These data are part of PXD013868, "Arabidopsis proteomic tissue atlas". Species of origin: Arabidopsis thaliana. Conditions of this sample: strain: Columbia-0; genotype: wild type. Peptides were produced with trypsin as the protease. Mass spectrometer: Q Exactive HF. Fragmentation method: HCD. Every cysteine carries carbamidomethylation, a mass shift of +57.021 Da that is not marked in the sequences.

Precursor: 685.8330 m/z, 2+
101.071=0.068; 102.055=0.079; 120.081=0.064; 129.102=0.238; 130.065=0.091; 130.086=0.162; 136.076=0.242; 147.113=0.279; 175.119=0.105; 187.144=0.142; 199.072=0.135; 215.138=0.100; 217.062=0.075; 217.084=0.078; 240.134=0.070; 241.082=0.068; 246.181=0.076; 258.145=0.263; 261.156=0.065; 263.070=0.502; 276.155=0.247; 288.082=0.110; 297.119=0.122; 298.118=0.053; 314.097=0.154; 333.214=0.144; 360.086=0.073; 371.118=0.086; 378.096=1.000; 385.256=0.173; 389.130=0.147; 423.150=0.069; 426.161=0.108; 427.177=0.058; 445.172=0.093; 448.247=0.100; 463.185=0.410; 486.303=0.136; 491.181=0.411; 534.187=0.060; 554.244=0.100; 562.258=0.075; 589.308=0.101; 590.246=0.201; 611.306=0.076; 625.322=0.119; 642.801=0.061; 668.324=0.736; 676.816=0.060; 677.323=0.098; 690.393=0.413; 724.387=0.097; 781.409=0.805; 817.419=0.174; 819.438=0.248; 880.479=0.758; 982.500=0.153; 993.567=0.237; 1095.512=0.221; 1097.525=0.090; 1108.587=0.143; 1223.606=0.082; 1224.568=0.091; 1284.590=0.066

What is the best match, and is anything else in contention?
M[Oxidation]DDIVLGYDSVK (confidence 0.90)

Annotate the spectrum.
ion	m/z
y1-H2O	129.102
y1-NH3	130.086
immonium Y	136.076
y1	147.113
b2-CH4SO	199.072
y2	246.181
b2	263.070
b3-CH4SO	314.097
y3	333.214
b3-H2O	360.086
b3	378.096
int. GYDS	423.150
a4	463.185
b4	491.181
a5	562.258
b5	590.246
y5	611.306
y6	668.324
precursor-NH3^2	677.323
y7	781.409
y8	880.479
y9	993.567
y10	1108.587
y11	1223.606
Likely interfering peptide: RIGFDLDYDEK/2 at m/z 685.83, with y2 276.155, y4 554.244, b5 589.308, b7 817.419, b9 1095.512